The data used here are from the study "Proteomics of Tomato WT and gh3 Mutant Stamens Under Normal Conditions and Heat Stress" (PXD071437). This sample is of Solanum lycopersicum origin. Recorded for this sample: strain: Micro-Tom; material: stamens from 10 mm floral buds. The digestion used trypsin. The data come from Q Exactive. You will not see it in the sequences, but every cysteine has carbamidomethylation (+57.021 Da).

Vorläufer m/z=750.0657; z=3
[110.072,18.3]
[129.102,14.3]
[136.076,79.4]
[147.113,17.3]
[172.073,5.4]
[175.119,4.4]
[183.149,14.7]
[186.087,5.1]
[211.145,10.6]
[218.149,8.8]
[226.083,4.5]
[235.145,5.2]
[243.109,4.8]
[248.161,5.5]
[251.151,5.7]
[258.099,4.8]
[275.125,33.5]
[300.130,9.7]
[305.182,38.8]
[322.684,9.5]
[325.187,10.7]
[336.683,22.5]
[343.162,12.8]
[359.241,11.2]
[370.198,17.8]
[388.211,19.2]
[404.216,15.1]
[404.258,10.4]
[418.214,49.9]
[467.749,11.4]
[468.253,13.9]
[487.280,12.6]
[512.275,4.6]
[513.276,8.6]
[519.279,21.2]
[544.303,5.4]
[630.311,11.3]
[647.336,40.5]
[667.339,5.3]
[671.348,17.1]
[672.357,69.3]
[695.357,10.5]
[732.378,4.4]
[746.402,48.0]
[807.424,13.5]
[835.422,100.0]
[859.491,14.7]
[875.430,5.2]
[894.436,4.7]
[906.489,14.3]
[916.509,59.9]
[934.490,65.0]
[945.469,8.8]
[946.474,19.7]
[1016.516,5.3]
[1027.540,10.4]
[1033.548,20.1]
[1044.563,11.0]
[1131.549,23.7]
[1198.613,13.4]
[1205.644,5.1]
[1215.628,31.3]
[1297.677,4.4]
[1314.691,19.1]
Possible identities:
1. HHIVGQYVVGNQGLVQDVSAK	0.99
Calculated monoisotopic mass: 2247.1760 Da | Precursor error: -0.3 ppm | Explained intensity: 82% | Cleavages seen: 18 of 20 | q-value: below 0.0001 | From protein: NADH dehydrogenase [ubiquinone] 1 alpha subcomplex subunit 6 (LOC101251020, A0A3Q7ED34) | Measured neutral mass: 2247.175 Da | Residues whose order the peaks leave open: G10-N11
Fragment ions:
[110.072,18.3] <imm H>
[129.102,14.3] <y1-H2O>
[136.076,79.4] <imm Y>
[147.113,17.3] <y1>
[172.073,5.4] <internal GN>
[175.119,4.4] <n/a>
[183.149,14.7] <n/a>
[186.087,5.1] <internal GQ>
[211.145,10.6] <n/a>
[218.149,8.8] <y2>
[226.083,4.5] <n/a>
[235.145,5.2] <n/a>
[243.109,4.8] <internal NQ>
[248.161,5.5] <n/a>
[251.151,5.7] <internal HI>
[258.099,4.8] <n/a>
[275.125,33.5] <b2>
[300.130,9.7] <internal GNQ>
[305.182,38.8] <y3>
[322.684,9.5] <n/a>
[325.187,10.7] <n/a>
[336.683,22.5] <b6 2+>
[343.162,12.8] <internal VQD>
[359.241,11.2] <n/a>
[370.198,17.8] <b3-H2O>
[388.211,19.2] <b3>
[404.216,15.1] <n/a>
[404.258,10.4] <y4>
[418.214,49.9] <b7 2+>
[467.749,11.4] <b8 2+>
[468.253,13.9] <n/a>
[487.280,12.6] <b4>
[512.275,4.6] <n/a>
[513.276,8.6] <n/a>
[519.279,21.2] <y5>
[544.303,5.4] <b5>
[630.311,11.3] <y6-NH3>
[647.336,40.5] <y6>
[667.339,5.3] <n/a>
[671.348,17.1] <n/a>
[672.357,69.3] <b6>
[695.357,10.5] <b13 2+>
[732.378,4.4] <n/a>
[746.402,48.0] <y7>
[807.424,13.5] <a7>
[835.422,100.0] <b7>
[859.491,14.7] <y8>
[875.430,5.2] <n/a>
[894.436,4.7] <n/a>
[906.489,14.3] <a8>
[916.509,59.9] <y9>
[934.490,65.0] <b8>
[945.469,8.8] <n/a>
[946.474,19.7] <n/a>
[1016.516,5.3] <b9-NH3>
[1027.540,10.4] <y10-NH3>
[1033.548,20.1] <b9>
[1044.563,11.0] <y10>
[1131.549,23.7] <n/a>
[1198.613,13.4] <y12-NH3>
[1205.644,5.1] <n/a>
[1215.628,31.3] <y12>
[1297.677,4.4] <y13-NH3>
[1314.691,19.1] <y13>